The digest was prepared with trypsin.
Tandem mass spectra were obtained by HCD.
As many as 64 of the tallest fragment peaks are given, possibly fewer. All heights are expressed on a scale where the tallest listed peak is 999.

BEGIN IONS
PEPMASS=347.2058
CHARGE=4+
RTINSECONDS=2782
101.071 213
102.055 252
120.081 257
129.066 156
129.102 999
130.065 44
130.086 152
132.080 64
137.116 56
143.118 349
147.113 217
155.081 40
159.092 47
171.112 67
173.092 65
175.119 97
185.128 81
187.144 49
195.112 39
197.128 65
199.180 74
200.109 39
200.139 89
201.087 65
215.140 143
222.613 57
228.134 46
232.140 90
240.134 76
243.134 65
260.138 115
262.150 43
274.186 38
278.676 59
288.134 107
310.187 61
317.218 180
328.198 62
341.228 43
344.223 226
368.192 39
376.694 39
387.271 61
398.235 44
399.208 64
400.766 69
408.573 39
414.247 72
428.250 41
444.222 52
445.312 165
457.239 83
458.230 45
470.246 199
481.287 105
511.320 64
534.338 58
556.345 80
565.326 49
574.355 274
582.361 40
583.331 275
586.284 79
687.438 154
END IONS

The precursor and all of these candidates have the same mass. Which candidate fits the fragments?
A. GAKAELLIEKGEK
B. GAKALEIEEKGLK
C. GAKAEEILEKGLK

Final answer: C, GAKAEEILEKGLK. Matched ions (b and y): 5 for A, 7 for B and 12 for C.

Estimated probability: 99%
Ions assigned: {"a2": 101.071, "imm E": 102.055, "b3-H2O 2+": 120.081, "b2": 129.066, "y1-H2O": 129.102, "y1-NH3": 130.086, "y1": 147.113, "b3-NH3": 240.134, "y5-H2O 2+": 278.676, "b4-H2O": 310.187, "y3": 317.218, "b4": 328.198, "y6 2+": 344.223, "y7 2+": 400.766, "internal LEKG": 428.250, "y4": 445.312, "b5": 457.239, "y5-H2O": 556.345, "y10 2+": 565.326, "y5": 574.355, "b6": 586.284, "y6": 687.438}